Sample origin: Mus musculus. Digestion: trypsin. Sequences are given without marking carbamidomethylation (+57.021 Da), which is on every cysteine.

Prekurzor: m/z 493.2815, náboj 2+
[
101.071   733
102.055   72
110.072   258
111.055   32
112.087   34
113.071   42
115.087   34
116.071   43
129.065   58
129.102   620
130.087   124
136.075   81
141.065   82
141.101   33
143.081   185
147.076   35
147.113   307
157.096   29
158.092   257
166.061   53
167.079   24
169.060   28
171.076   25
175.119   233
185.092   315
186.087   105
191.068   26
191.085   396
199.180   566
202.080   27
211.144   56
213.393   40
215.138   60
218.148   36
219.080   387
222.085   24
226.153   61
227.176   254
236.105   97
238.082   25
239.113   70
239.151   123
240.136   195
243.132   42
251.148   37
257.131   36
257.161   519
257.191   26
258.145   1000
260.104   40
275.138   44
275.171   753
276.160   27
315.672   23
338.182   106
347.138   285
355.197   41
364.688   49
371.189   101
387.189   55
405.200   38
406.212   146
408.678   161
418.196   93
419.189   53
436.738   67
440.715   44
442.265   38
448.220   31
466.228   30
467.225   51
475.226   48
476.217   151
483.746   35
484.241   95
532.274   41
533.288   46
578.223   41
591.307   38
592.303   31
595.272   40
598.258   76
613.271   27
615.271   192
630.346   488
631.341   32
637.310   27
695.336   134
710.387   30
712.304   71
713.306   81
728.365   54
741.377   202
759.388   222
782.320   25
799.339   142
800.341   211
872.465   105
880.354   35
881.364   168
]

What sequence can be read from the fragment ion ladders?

The precursor's neutral mass is 984.548 Da, given m/z 493.2815 and charge 2+.

y-ion ladder, read starting at the C-terminus, from H2O plus a proton (19.018):
y1 147.113: +128.095 = K
y2 276.160: +129.047 = E
y3 405.200: +129.040 = E
y4 533.288: +128.088 = K
y5 630.346: +97.058 = P
y6 759.388: +129.042 = E
y7 872.465: +113.077 = L/I
MH+ - last y ion: 113.09 = L/I

Peptide match LLEPKEEK; calc. mass 984.549 Da. Telling L from I takes more than these masses.

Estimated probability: 99%
Ions assigned: 102.06 E immonium, 129.10 y1-H2O, 130.09 y1-NH3, 147.11 y1, 199.18 a2, 227.18 b2, 258.15 y2-H2O, 276.16 y2, 315.67 y5²⁺, 355.20 EPK internal, 371.19 y6-H2O²⁺, 387.19 y3-H2O, 405.20 y3, 436.74 y7²⁺, 484.24 EPKE internal, 533.29 y4, 630.35 y5, 741.38 y6-H2O, 759.39 y6, 872.47 y7